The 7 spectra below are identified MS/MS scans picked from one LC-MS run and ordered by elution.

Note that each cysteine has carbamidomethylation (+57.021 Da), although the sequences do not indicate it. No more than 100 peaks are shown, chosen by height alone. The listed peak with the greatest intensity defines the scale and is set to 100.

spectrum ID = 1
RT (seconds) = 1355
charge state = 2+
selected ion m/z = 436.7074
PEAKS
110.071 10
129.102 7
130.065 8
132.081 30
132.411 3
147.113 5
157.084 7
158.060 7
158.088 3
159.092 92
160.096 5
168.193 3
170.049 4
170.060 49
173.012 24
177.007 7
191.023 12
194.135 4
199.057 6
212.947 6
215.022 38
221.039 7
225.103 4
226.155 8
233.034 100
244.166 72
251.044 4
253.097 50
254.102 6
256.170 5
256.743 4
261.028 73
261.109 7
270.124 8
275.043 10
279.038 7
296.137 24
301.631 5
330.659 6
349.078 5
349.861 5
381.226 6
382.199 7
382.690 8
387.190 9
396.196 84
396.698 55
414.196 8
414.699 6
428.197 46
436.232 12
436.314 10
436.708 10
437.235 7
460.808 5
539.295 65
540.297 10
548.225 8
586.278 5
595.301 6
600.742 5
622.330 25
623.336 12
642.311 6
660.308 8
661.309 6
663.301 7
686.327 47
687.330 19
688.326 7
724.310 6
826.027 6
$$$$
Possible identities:
1) WM(ox)GTHPK	secure, 99%
Monoisotopic mass: 871.4011 Da
Precursor error: -0.9 ppm
Intensity explained: 37%
Measured neutral mass: 871.400 Da
Fragment ions:
| m/z | ion |
|---|---|
| 110.071 | H immonium |
| 129.102 | y1-H2O |
| 147.113 | y1 |
| 159.092 | W immonium |
| 160.096 | W immonium iso1 |
| 226.155 | y2-H2O |
| 244.166 | y2 |
| 270.124 | b2-CH4SO |
| 296.137 | int GTH |
| 381.226 | y3 |
| 428.197 | prec-NH3++ |
| 436.708 | prec++ |
| 539.295 | y5 |
| 540.297 | y5 iso1 |
| 622.330 | y6-CH4SO |
| 623.336 | y6-CH4SO iso1 |
| 686.327 | y6 |
| 687.330 | y6 iso1 |

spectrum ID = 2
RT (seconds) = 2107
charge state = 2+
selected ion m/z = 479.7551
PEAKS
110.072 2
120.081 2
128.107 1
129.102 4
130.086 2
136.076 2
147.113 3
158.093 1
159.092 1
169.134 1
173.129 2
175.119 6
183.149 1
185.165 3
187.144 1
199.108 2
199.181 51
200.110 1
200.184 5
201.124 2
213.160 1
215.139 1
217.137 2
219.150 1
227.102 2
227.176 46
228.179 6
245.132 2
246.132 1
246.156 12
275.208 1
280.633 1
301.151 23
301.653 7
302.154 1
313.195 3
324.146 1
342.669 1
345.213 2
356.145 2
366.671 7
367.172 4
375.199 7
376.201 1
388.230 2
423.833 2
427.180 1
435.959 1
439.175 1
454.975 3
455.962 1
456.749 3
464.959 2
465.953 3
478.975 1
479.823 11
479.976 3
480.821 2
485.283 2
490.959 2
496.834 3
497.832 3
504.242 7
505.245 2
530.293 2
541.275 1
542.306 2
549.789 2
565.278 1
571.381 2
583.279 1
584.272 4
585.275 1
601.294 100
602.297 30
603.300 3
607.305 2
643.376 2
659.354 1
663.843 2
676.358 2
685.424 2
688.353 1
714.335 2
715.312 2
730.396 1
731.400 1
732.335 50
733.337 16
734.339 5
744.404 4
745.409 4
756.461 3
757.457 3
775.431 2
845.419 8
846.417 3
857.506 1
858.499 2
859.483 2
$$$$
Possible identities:
1) LLMPEEAR	secure, 99%
Monoisotopic mass: 957.4954 Da
Precursor error: +0.3 ppm
Intensity explained: 77%
Measured neutral mass: 957.496 Da
Fragment ions:
| m/z | ion |
|---|---|
| 158.093 | y1-NH3 |
| 175.119 | y1 |
| 199.108 | int PE-CO |
| 199.181 | a2 |
| 200.110 | int PE-CO iso1 |
| 200.184 | a2 iso1 |
| 217.137 | int LM-CO |
| 227.102 | int PE |
| 227.176 | b2 |
| 228.179 | b2 iso1 |
| 245.132 | int LM |
| 246.156 | y2 |
| 301.151 | y5++ |
| 301.653 | y5++ iso1 |
| 302.154 | y5++ iso2 |
| 356.145 | int PEE |
| 366.671 | y6++ |
| 367.172 | y6++ iso1 |
| 375.199 | y3 |
| 376.201 | y3 iso1 |
| 427.180 | int PEEA |
| 504.242 | y4 |
| 505.245 | y4 iso1 |
| 583.279 | y5-H2O |
| 584.272 | y5-NH3 |
| 585.275 | y5-NH3 iso1 |
| 601.294 | y5 |
| 602.297 | y5 iso1 |
| 603.300 | y5 iso2 |
| 715.312 | y6-NH3 |
| 732.335 | y6 |
| 733.337 | y6 iso1 |
| 734.339 | y6 iso2 |
| 845.419 | y7 |
| 846.417 | y7 iso1 |

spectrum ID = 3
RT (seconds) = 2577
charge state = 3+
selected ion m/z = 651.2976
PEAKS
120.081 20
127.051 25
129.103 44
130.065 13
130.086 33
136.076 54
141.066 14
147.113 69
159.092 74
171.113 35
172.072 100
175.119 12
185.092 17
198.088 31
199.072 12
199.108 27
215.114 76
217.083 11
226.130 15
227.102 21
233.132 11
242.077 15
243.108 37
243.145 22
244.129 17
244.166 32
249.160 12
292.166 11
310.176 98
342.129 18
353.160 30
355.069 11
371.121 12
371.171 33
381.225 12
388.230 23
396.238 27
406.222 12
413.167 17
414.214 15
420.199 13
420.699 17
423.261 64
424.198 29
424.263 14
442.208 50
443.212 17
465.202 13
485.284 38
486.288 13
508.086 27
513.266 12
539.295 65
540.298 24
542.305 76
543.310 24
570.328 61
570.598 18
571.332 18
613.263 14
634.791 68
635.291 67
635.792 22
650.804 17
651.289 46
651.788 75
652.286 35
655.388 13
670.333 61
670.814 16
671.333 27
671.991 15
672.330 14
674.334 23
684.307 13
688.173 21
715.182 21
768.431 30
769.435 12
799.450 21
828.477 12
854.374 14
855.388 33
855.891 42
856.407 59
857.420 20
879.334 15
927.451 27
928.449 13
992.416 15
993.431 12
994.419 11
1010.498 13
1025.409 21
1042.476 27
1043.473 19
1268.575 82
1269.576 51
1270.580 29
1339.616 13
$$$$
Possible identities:
1) GGGAPSWAPEDAWMGTHPK	secure, 99%
Monoisotopic mass: 1950.8683 Da
Precursor error: +1.4 ppm
Intensity explained: 48%
Measured neutral mass: 1950.871 Da
Fragment ions:
| m/z | ion |
|---|---|
| 129.103 | y1-H2O |
| 130.086 | y1-NH3 |
| 147.113 | y1 |
| 159.092 | W immonium |
| 172.072 | b3 |
| 215.114 | a4 |
| 243.108 | b4 |
| 244.166 | y2 |
| 342.129 | int PED |
| 353.160 | int PSW-H2O |
| 371.171 | int PSW |
| 381.225 | y3 |
| 413.167 | int APED |
| 420.199 | y7-NH3++ |
| 442.208 | int APSW |
| 443.212 | int APSW iso1 |
| 539.295 | y5 |
| 540.298 | y5 iso1 |
| 634.791 | y11++ |
| 635.291 | y11++ iso1 |
| 635.792 | y11++ iso2 |
| 670.333 | y6 |
| 671.333 | y6 iso1 |
| 672.330 | y6 iso2 |
| 684.307 | b8 |
| 855.388 | y15++ |
| 855.891 | y15++ iso1 |
| 856.407 | y7 |
| 927.451 | y8 |
| 928.449 | y8 iso1 |
| 1042.476 | y9 |
| 1043.473 | y9 iso1 |
| 1268.575 | y11 |
| 1269.576 | y11 iso1 |
| 1270.580 | y11 iso2 |
| 1339.616 | y12 |

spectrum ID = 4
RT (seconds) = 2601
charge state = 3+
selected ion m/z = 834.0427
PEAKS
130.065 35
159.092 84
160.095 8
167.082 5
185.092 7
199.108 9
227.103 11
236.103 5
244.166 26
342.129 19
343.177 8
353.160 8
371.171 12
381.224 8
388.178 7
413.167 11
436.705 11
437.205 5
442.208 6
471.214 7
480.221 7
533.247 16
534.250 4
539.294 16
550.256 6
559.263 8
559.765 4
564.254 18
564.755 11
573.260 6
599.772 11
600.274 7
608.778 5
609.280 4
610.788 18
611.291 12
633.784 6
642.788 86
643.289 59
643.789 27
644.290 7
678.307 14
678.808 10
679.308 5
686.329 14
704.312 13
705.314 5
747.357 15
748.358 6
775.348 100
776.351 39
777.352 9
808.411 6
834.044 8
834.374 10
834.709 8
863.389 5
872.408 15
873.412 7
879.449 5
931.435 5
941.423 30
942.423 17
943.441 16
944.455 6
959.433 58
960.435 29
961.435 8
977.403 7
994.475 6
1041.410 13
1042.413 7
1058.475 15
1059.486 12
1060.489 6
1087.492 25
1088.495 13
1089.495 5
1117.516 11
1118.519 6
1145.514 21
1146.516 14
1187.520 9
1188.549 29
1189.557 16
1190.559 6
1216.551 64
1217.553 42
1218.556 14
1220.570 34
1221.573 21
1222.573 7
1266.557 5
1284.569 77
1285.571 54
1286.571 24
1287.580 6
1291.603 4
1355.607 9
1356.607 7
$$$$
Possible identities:
1) RGFGDGGGAPSWAPEDAWM(ox)GTHPK	secure, 99%
Monoisotopic mass: 2499.1026 Da
Precursor error: +1.5 ppm
Intensity explained: 92%
Measured neutral mass: 2499.106 Da
Fragment ions:
| m/z | ion |
|---|---|
| 159.092 | W immonium |
| 160.095 | W immonium iso1 |
| 167.082 | int PS-H2O |
| 185.092 | int PS |
| 199.108 | int PE-CO |
| 227.103 | int PE |
| 244.166 | y2 |
| 342.129 | int PED |
| 353.160 | int PSW-H2O |
| 371.171 | int PSW |
| 381.224 | y3 |
| 388.178 | b9++ |
| 413.167 | int APED |
| 436.705 | b10++ |
| 437.205 | b10++ iso1 |
| 442.208 | int APSW |
| 471.214 | b11-H2O++ |
| 480.221 | b11++ |
| 533.247 | b5 |
| 534.250 | b5 iso1 |
| 539.294 | y5 |
| 564.254 | b12-H2O++ |
| 564.755 | b12-H2O++ iso1 |
| 573.260 | b12++ |
| 599.772 | b13-H2O++ |
| 600.274 | b13-H2O++ iso1 |
| 608.778 | b13++ |
| 609.280 | b13++ iso1 |
| 610.788 | y11-CH4SO++ |
| 611.291 | y11-CH4SO++ iso1 |
| 633.784 | y11-H2O++ |
| 642.788 | y11++ |
| 643.289 | y11++ iso1 |
| 643.789 | y11++ iso2 |
| 644.290 | y11++ iso3 |
| 678.307 | y12++ |
| 678.808 | y12++ iso1 |
| 679.308 | y12++ iso2 |
| 686.329 | y6 |
| 704.312 | b8 |
| 705.314 | b8 iso1 |
| 747.357 | a9 |
| 748.358 | a9 iso1 |
| 775.348 | b9 |
| 776.351 | b9 iso1 |
| 777.352 | b9 iso2 |
| 808.411 | y7-CH4SO |
| 834.044 | prec+++ |
| 834.374 | prec+++ iso1 |
| 834.709 | prec+++ iso2 |
| 863.389 | y15++ |
| 872.408 | b10 |
| 873.412 | b10 iso1 |
| 879.449 | y8-CH4SO |
| 931.435 | a11 |
| 941.423 | b11-H2O |
| 942.423 | b11-H2O iso1 |
| 943.441 | y8 |
| 959.433 | b11 |
| 960.435 | b11 iso1 |
| 961.435 | b11 iso2 |
| 994.475 | y9-CH4SO |
| 1058.475 | y9 |
| 1059.486 | y9 iso1 |
| 1060.489 | y9 iso2 |
| 1117.516 | a12 |
| 1118.519 | a12 iso1 |
| 1145.514 | b12 |
| 1146.516 | b12 iso1 |
| 1187.520 | y10 |
| 1188.549 | a13 |
| 1189.557 | a13 iso1 |
| 1190.559 | a13 iso2 |
| 1216.551 | b13 |
| 1217.553 | b13 iso1 |
| 1218.556 | b13 iso2 |
| 1220.570 | y11-CH4SO |
| 1221.573 | y11-CH4SO iso1 |
| 1222.573 | y11-CH4SO iso2 |
| 1266.557 | y11-H2O |
| 1284.569 | y11 |
| 1285.571 | y11 iso1 |
| 1286.571 | y11 iso2 |
| 1287.580 | y11 iso3 |
| 1291.603 | y12-CH4SO |
| 1355.607 | y12 |
| 1356.607 | y12 iso1 |

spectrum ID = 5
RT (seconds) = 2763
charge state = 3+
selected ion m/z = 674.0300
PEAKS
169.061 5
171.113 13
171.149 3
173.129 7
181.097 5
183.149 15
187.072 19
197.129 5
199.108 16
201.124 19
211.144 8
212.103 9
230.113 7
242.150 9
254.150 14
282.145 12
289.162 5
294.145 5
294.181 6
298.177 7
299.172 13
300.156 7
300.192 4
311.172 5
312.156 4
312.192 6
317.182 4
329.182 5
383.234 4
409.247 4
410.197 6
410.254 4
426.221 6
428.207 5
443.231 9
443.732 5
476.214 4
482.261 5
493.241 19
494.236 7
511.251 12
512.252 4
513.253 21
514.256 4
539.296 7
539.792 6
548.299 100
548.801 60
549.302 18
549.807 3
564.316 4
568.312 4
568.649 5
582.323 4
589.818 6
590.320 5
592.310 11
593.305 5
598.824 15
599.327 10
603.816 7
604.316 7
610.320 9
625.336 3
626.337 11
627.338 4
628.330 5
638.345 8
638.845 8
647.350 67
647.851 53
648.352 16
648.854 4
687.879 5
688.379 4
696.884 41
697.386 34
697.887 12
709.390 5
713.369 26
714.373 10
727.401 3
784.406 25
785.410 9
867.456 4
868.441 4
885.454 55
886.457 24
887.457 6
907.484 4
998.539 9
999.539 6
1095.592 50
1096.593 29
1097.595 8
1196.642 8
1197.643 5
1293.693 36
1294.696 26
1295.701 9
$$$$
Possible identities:
1) EGLQTVVPTPITASLSHNR	secure, 99%
Monoisotopic mass: 2019.0749 Da
Precursor error: -3.3 ppm
Intensity explained: 89%
Measured neutral mass: 2019.068 Da
Fragment ions:
| m/z | ion |
|---|---|
| 169.061 | b2-H2O |
| 171.113 | int GL |
| 173.129 | int TV-CO |
| 181.097 | int PT-H2O |
| 183.149 | int PI-CO |
| 187.072 | b2 |
| 197.129 | int VP |
| 199.108 | int PT |
| 201.124 | int TV |
| 211.144 | int PI |
| 212.103 | int QT-H2O |
| 230.113 | int QT |
| 242.150 | int LQ |
| 282.145 | b3-H2O |
| 289.162 | y2 |
| 294.181 | int TPI-H2O |
| 298.177 | int VPT |
| 299.172 | int GLQ |
| 300.156 | b3 |
| 300.192 | int TVV |
| 311.172 | int QTV-H2O |
| 312.192 | int TPI |
| 329.182 | int QTV |
| 409.247 | int PTPI |
| 426.221 | y3 |
| 443.231 | y8++ |
| 443.732 | y8++ iso1 |
| 511.251 | b5-H2O |
| 512.252 | b5-H2O iso1 |
| 513.253 | y4 |
| 514.256 | y4 iso1 |
| 539.296 | y10-H2O++ |
| 539.792 | y10-H2O++ iso1 |
| 548.299 | y10++ |
| 548.801 | y10++ iso1 |
| 549.302 | y10++ iso2 |
| 549.807 | y10++ iso3 |
| 589.818 | y11-H2O++ |
| 590.320 | y11-H2O++ iso1 |
| 598.824 | y11++ |
| 599.327 | y11++ iso1 |
| 610.320 | b6-H2O |
| 626.337 | y5 |
| 627.338 | y5 iso1 |
| 628.330 | b6 |
| 638.345 | y12-H2O++ |
| 638.845 | y12-H2O++ iso1 |
| 647.350 | y12++ |
| 647.851 | y12++ iso1 |
| 648.352 | y12++ iso2 |
| 648.854 | y12++ iso3 |
| 687.879 | y13-H2O++ |
| 688.379 | y13-H2O++ iso1 |
| 696.884 | y13++ |
| 697.386 | y13++ iso1 |
| 697.887 | y13++ iso2 |
| 709.390 | b7-H2O |
| 713.369 | y6 |
| 714.373 | y6 iso1 |
| 727.401 | b7 |
| 784.406 | y7 |
| 785.410 | y7 iso1 |
| 885.454 | y8 |
| 886.457 | y8 iso1 |
| 887.457 | y8 iso2 |
| 907.484 | b9-H2O |
| 998.539 | y9 |
| 999.539 | y9 iso1 |
| 1095.592 | y10 |
| 1096.593 | y10 iso1 |
| 1097.595 | y10 iso2 |
| 1196.642 | y11 |
| 1197.643 | y11 iso1 |
| 1293.693 | y12 |
| 1294.696 | y12 iso1 |
| 1295.701 | y12 iso2 |

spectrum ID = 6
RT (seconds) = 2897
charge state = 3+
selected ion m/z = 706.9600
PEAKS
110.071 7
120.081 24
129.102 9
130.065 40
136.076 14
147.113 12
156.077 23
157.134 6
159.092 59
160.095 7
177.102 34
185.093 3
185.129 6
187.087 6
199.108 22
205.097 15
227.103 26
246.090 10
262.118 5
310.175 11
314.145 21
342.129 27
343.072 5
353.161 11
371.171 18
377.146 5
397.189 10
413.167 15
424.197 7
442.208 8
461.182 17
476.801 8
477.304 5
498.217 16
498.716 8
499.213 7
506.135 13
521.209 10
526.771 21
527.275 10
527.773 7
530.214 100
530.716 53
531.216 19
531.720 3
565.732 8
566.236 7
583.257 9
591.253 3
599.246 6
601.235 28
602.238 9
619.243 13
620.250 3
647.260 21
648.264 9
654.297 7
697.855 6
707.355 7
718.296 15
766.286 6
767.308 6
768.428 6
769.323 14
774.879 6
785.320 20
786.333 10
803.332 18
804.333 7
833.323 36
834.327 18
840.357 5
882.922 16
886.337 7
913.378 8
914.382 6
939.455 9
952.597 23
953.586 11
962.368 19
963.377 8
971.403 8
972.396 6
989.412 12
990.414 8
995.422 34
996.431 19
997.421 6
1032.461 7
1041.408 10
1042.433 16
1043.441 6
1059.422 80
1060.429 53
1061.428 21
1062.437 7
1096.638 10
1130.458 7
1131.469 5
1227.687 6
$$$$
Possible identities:
1) GFGDGGGAPSWAPEDAWM(ox)GTH	secure, 99%
Monoisotopic mass: 2117.8538 Da
Precursor error: +2.1 ppm
Intensity explained: 76%
Measured neutral mass: 2117.858 Da
Fragment ions:
| m/z | ion |
|---|---|
| 110.071 | H immonium |
| 120.081 | F immonium |
| 156.077 | y1 |
| 159.092 | W immonium |
| 160.095 | W immonium iso1 |
| 177.102 | a2 |
| 185.093 | int PS |
| 187.087 | b2-H2O |
| 199.108 | int PE-CO |
| 205.097 | b2 |
| 227.103 | int PE |
| 262.118 | b3 |
| 314.145 | y3 |
| 342.129 | int PED |
| 353.161 | int PSW-H2O |
| 371.171 | int PSW |
| 377.146 | b4 |
| 413.167 | int APED |
| 442.208 | int APSW |
| 461.182 | y4 |
| 498.217 | y9-CH4SO++ |
| 498.716 | y9-CH4SO++ iso1 |
| 499.213 | y9-CH4SO++ iso2 |
| 521.209 | y9-H2O++ |
| 530.214 | y9++ |
| 530.716 | y9++ iso1 |
| 531.216 | y9++ iso2 |
| 531.720 | y9++ iso3 |
| 565.732 | y10++ |
| 566.236 | y10++ iso1 |
| 591.253 | a8 |
| 599.246 | int PEDAW |
| 601.235 | b8-H2O |
| 602.238 | b8-H2O iso1 |
| 619.243 | b8 |
| 620.250 | b8 iso1 |
| 647.260 | y5 |
| 648.264 | y5 iso1 |
| 654.297 | y6-CH4SO |
| 718.296 | y6 |
| 769.323 | y7-CH4SO |
| 785.320 | b10-H2O |
| 786.333 | y14++ |
| 803.332 | b10 |
| 804.333 | b10 iso1 |
| 833.323 | y7 |
| 834.327 | y7 iso1 |
| 962.368 | y8 |
| 963.377 | y8 iso1 |
| 971.403 | b11-H2O |
| 989.412 | b11 |
| 990.414 | b11 iso1 |
| 995.422 | y9-CH4SO |
| 996.431 | y9-CH4SO iso1 |
| 1041.408 | y9-H2O |
| 1042.433 | b12-H2O |
| 1043.441 | b12-H2O iso1 |
| 1059.422 | y9 |
| 1060.429 | y9 iso1 |
| 1061.428 | y9 iso2 |
| 1062.437 | y9 iso3 |
| 1130.458 | y10 |
| 1131.469 | y10 iso1 |

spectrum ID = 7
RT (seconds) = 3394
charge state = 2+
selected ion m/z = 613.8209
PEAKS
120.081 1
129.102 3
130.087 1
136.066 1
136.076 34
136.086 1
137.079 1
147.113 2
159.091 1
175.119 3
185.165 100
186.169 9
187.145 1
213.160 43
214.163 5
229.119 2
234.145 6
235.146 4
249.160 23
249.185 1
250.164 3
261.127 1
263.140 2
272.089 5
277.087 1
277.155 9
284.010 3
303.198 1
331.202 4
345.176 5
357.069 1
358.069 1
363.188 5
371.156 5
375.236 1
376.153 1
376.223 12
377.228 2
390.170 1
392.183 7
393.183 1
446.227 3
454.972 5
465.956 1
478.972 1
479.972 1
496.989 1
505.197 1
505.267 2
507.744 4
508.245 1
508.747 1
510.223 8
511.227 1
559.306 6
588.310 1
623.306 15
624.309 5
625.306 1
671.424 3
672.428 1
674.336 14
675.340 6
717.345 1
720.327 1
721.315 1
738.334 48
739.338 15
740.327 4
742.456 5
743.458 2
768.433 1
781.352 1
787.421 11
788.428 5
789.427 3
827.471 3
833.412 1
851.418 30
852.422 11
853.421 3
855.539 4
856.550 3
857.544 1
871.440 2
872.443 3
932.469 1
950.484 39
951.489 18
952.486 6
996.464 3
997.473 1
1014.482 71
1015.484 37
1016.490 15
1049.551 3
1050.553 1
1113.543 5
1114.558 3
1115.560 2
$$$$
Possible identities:
1) LVYLDLM(ox)ESK	secure, 99%
Monoisotopic mass: 1225.6264 Da
Precursor error: +0.7 ppm
Intensity explained: 89%
Measured neutral mass: 1225.627 Da
Fragment ions:
| m/z | ion |
|---|---|
| 129.102 | y1-H2O |
| 130.087 | y1-NH3 |
| 136.076 | Y immonium |
| 137.079 | Y immonium iso1 |
| 147.113 | y1 |
| 185.165 | a2 |
| 186.169 | a2 iso1 |
| 213.160 | b2 |
| 214.163 | b2 iso1 |
| 229.119 | int LD |
| 234.145 | y2 |
| 235.146 | int VY-CO |
| 249.160 | int YL-CO |
| 250.164 | int YL-CO iso1 |
| 261.127 | int LM(ox) |
| 263.140 | int VY |
| 277.087 | int M(ox)E |
| 277.155 | int YL |
| 345.176 | y3-H2O |
| 363.188 | y3 |
| 376.153 | int DLM(ox) |
| 376.223 | b3 |
| 377.228 | b3 iso1 |
| 390.170 | int LM(ox)E |
| 392.183 | int YLD |
| 393.183 | int YLD iso1 |
| 446.227 | y4-CH4SO |
| 505.197 | int DLM(ox)E |
| 505.267 | int YLDL |
| 507.744 | y8++ |
| 508.245 | y8++ iso1 |
| 508.747 | y8++ iso2 |
| 510.223 | y4 |
| 511.227 | y4 iso1 |
| 559.306 | y5-CH4SO |
| 623.306 | y5 |
| 624.309 | y5 iso1 |
| 674.336 | y6-CH4SO |
| 675.340 | y6-CH4SO iso1 |
| 720.327 | y6-H2O |
| 738.334 | y6 |
| 739.338 | y6 iso1 |
| 787.421 | y7-CH4SO |
| 788.428 | y7-CH4SO iso1 |
| 789.427 | y7-CH4SO iso2 |
| 833.412 | y7-H2O |
| 851.418 | y7 |
| 852.422 | y7 iso1 |
| 853.421 | y7 iso2 |
| 950.484 | y8-CH4SO |
| 951.489 | y8-CH4SO iso1 |
| 952.486 | y8-CH4SO iso2 |
| 996.464 | y8-H2O |
| 997.473 | y8-H2O iso1 |
| 1014.482 | y8 |
| 1015.484 | y8 iso1 |
| 1016.490 | y8 iso2 |
| 1049.551 | y9-CH4SO |
| 1050.553 | y9-CH4SO iso1 |
| 1113.543 | y9 |

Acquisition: Species: Homo sapiens. Precursor fragmentation: HCD.